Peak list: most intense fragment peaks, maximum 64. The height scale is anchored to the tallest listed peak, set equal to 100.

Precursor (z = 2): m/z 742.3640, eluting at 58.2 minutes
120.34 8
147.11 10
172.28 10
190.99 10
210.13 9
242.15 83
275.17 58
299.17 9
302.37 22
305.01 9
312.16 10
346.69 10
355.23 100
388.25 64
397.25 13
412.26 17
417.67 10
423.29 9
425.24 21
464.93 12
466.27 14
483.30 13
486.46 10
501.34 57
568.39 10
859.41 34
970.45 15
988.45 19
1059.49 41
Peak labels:
y(10)	1059.49
y(8)	859.41
b(4)	425.24
y(9)	988.45
y(9)-H2O	970.45
a(4)	397.25
y(1)	147.11
b(3)	312.16
Candidate sequences:
1) [Gln->pyro-Glu]-QTVLAEGC[Carbamidomethyl]HGSLTK | probable
PTMs: cyclisation to pyroglutamate on the N-terminus and carbamidomethylation on C8
Molecular formula: C62H102N18O22S
Calculated mass: 1482.7137 Da
Error: -0.2 ppm
Bond coverage: 5 of 13
From protein: Probable electron transfer flavoprotein-ubiquinone oxidoreductase, mitochondrial (CIR2, Q08822)
Location: 240-253
Protein's organism: Saccharomyces cerevisiae
Order not fixed by the main ion series: Q1-V3, G7-T13

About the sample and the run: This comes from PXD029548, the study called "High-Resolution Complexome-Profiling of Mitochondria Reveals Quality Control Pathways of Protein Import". The biological source of the sample is Saccharomyces cerevisiae. Sample conditions: material: isolated mitochondria; extract: digitonin-solubilised protein complexes, blue native gel slice; fraction: gel slice 113. For digestion, trypsin was used. Measured on Orbitrap Exploris 480.